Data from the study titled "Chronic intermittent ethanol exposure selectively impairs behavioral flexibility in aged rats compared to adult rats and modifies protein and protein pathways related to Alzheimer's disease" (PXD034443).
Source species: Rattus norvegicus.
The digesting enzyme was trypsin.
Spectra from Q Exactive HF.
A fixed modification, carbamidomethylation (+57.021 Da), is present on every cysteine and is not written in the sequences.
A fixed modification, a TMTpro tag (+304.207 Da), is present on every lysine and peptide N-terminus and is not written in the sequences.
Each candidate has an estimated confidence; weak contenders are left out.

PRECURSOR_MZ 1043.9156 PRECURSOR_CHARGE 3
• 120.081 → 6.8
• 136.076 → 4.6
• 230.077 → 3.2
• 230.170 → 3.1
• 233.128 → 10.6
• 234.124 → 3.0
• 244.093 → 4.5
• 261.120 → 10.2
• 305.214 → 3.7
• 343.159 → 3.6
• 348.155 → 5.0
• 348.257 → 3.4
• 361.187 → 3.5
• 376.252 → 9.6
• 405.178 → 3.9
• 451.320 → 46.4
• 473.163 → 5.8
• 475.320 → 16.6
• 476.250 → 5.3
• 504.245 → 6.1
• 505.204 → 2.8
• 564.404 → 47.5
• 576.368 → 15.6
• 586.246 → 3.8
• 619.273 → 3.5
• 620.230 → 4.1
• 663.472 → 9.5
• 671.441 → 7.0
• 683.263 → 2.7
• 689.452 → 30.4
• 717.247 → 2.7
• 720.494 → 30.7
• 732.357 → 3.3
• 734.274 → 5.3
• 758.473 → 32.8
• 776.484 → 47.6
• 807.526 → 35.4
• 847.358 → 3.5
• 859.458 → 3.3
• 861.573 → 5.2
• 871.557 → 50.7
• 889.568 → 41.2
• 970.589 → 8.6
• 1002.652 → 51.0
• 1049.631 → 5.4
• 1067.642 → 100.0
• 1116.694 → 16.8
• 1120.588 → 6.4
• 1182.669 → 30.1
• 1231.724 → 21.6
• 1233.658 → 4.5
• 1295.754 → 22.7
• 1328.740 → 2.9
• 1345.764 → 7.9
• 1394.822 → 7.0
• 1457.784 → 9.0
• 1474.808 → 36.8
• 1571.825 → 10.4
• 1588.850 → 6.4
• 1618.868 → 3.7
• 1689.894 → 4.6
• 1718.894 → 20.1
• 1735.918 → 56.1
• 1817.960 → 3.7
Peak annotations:
immonium F	120.081
immonium Y	136.076
int(ND)	230.077
int(NE)	244.093
cleaved tag	305.214
int(LND)	343.159
int(PYS)	348.155
a1	348.257
int(NFV)	361.187
b1	376.252
int(PYSG)	405.178
y1	451.320
int(NDNE)	473.163
b2	475.320
int(PYSGV)	504.245
int(NENF)	505.204
y2	564.404
b3	576.368
y3	663.472
b4-H2O	671.441
b4	689.452
y4	720.494
b5-H2O	758.473
b5	776.484
y5	807.526
a6	861.573
b6-H2O	871.557
b6	889.568
y6	970.589
b7	1002.652
y7-H2O	1049.631
y7	1067.642
b8	1116.694
y8	1182.669
b9	1231.724
y9	1295.754
b10-NH3	1328.740
b10	1345.764
y10	1394.822
b11-NH3	1457.784
b11	1474.808
b12-NH3	1571.825
b12	1588.850
b13-NH3	1718.894
b13	1735.918
b14-NH3	1817.960
Suggested sequence: AVTLSILNDNENFVLDPYSGVIK, confident
Mods: only the fixed ones | Molecular formula: C130[13C]14H231N29[15N]4O43 | Theoretical neutral mass: 3128.7255 Da | Share of listed intensity explained: 92% | Bonds covered: 22 of 22 | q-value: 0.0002 | Source protein: Protocadherin 9 (Pcdh9, A0A8I5ZK96) | Precursor neutral mass: 3128.725 Da | Residues whose order the peaks leave open: none